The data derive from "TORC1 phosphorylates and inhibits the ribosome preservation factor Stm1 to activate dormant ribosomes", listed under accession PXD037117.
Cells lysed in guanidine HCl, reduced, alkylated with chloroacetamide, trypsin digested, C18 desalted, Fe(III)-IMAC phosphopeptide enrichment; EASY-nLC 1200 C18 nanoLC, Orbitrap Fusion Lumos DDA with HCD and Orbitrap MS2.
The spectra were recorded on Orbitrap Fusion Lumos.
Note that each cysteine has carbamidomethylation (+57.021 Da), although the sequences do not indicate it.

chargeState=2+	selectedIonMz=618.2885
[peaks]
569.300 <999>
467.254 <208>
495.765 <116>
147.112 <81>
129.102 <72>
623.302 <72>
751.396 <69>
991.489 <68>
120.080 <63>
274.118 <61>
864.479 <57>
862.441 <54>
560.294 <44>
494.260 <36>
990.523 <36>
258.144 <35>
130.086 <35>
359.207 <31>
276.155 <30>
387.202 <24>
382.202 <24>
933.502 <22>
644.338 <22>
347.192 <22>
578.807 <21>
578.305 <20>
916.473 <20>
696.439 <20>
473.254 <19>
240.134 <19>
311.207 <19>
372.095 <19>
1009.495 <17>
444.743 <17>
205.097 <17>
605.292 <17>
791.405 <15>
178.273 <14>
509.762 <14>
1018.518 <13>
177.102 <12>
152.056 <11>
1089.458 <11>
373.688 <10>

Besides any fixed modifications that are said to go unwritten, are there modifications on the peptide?
Yes. To be listed: phosphorylation on S3.

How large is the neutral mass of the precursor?
1234.562 Da, obtained as 2 × (m/z − 1.00728).

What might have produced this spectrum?
FGS(ph)LKEFAEK
Probability: 0.99
Close rivals: none close

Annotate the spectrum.
147.112 → y1
276.155 → y2
347.192 → y3
494.260 → y4
623.302 → y5
751.396 → y6
864.479 → y7
205.097 → b2
372.095 → b3
1089.458 → b9
129.102 → y1-H2O
130.086 → y1-NH3
258.144 → y2-H2O
605.292 → y5-H2O
933.502 → y8-H3PO4
467.254 → y8-H3PO4(2+)
990.523 → y9-H3PO4
495.765 → y9-H3PO4(2+)
274.118 → b3-H3PO4
387.202 → b4-H3PO4
644.338 → b6-H3PO4
791.405 → b7-H3PO4
862.441 → b8-H3PO4
991.489 → b9-H3PO4
177.102 → a2
569.300 → p-H3PO4(2+)
120.080 → immonium F

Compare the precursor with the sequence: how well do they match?
That is an error of -0.9 ppm, since the calculated m/z is 618.2890.

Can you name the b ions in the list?
b2, b3 and b9.

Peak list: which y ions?
y1, y2, y3, y4, y5, y6 and y7.